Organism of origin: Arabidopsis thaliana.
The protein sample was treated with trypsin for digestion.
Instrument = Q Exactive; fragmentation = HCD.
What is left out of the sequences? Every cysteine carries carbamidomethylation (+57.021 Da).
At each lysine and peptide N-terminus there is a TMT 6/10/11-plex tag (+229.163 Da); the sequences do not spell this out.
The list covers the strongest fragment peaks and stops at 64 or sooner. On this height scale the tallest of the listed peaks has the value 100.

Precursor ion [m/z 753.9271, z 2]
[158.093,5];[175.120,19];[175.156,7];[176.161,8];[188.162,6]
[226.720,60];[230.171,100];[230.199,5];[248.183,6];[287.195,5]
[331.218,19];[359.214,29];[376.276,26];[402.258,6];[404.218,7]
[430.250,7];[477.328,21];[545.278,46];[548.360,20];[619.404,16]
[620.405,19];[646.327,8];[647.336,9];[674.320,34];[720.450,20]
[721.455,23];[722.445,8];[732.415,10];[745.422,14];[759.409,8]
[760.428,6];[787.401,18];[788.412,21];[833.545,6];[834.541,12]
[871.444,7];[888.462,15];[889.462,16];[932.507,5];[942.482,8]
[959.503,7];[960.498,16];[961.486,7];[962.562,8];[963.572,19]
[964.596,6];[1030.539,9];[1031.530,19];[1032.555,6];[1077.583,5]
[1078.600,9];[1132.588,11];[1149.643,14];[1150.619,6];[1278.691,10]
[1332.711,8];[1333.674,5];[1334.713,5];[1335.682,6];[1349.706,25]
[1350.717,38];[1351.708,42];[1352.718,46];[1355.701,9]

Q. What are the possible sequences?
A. {"EADEITAATK": "90%"}

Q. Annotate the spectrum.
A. cleaved tag at 230.171 | b3 at 545.278 | b4 at 674.320 | b1 at 359.214 | y1 at 376.276 | y2 at 477.328 | y5 at 720.450 | y3 at 548.360 | a1 at 331.218 | b5 at 787.401 | b6 isotope at 889.462 | y4 at 619.404 | b6 at 888.462 | p-NH3++ at 745.422 | b8 at 1030.539 | a5 at 759.409 | a4 at 646.327 | y7 at 962.562 | b7 at 959.503 | b2 at 430.250 | a2 at 402.258 | y6 at 833.545 | y8 at 1077.583

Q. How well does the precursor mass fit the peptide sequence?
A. Since the calculated m/z is 753.9244, the error works out to +3.6 ppm.